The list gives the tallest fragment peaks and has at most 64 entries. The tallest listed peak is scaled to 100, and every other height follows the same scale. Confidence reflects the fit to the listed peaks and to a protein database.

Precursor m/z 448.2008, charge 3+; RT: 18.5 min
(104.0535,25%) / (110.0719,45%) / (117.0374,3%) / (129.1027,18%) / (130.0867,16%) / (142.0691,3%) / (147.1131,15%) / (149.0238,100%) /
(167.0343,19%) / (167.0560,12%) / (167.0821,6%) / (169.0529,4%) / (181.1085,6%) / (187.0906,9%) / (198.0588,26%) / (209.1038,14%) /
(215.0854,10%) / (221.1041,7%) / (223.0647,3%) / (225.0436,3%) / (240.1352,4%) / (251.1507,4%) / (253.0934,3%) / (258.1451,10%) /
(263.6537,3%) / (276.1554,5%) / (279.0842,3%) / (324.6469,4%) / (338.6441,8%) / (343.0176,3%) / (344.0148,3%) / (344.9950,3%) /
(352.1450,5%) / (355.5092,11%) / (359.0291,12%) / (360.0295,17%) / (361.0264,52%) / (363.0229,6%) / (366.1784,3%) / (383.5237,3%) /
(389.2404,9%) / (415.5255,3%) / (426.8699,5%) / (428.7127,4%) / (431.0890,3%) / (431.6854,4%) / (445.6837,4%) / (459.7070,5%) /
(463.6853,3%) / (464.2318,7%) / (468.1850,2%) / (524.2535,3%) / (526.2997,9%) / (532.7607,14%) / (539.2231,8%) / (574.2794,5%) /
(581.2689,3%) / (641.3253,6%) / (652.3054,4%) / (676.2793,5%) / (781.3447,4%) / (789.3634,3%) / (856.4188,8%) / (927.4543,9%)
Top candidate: MM[+15.9949]HASQDHLEK
Match probability: 60%
Alternative assignments: M[+15.9949]MHASQDHLEK (prob. 35%)
From protein: Nucleoside diphosphate kinase (LOC115571334, A0A671VSM6)
Residues: 63-73
Taxon: Sparus aurata
Explained peaks, taking the likeliest candidate:
- imm H, 110.0719
- imm M, 104.0535
- y1-H2O, 129.1027
- y1-NH3, 130.0867
- y1, 147.1131
- y9^2, 532.7607
- y9^3, 355.5092
- y2-H2O, 258.1451
- b2-CH4SO, 215.0854
- y4, 526.2997
- y3, 389.2404
- y8, 927.4543
- y7, 856.4188
- y8^2, 464.2318
- y5, 641.3253
- b3-CH4SO, 352.1450
- y2, 276.1554
- precursor-CH4SO^3, 426.8699
- y7^2, 428.7127
- y4^2, 263.6537
- b2, 279.0842
- int DHL, 366.1784
- int SQDH, 468.1850

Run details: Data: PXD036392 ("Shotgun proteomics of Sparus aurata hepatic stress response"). Organism(s): Sparus aurata. Sample details: material: liver; trial: net handling; time: 45 days. Cleaved with trypsin. The mass spectrometer used for acquisition was Q Exactive.